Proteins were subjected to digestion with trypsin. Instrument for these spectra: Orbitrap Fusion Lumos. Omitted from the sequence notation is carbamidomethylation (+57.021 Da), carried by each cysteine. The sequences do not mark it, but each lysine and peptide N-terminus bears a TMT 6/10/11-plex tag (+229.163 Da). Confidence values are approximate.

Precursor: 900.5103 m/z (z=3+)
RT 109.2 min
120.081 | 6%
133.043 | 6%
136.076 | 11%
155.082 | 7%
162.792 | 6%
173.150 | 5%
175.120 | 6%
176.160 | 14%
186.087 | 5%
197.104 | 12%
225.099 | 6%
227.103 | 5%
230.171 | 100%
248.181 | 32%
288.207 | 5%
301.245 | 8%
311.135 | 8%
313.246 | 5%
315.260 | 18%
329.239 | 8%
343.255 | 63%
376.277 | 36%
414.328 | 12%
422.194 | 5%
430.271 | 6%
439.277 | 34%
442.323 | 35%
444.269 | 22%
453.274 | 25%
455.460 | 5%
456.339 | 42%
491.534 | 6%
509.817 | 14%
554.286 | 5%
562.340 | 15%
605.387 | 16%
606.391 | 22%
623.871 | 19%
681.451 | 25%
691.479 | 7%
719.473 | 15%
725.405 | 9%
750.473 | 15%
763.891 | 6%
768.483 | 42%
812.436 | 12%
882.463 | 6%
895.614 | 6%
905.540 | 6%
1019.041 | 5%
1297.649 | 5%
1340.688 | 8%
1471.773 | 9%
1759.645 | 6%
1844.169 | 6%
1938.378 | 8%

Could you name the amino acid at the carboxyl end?
Lysine, written K.

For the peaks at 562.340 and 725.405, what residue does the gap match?
Peak-to-peak difference 163.065; matches tyrosine (Y), residue mass 163.063.

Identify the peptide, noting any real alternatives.
ILPQSHLIDLPGSSLSSYGEK
Probability correct: 99%
Other contenders: nothing close

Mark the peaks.
immonium Y 136.076 | PG internal 155.082 | SH-CO internal 197.104 | SH internal 225.099 | intact tag 230.171 | a1 315.260 | b1 343.255 | y1 376.277 | b6-H2O^2 444.269 | b6^2 453.274 | b2 456.339 | b7^2 509.817 | y3 562.340 | b9^2 623.871 | b4 681.451 | y4 725.405 | b5-H2O 750.473 | b5 768.483 | y5 812.436 | b6 905.540 | y11 1340.688

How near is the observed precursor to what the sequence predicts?
Calc. m/z 900.5055, error +5.3 ppm.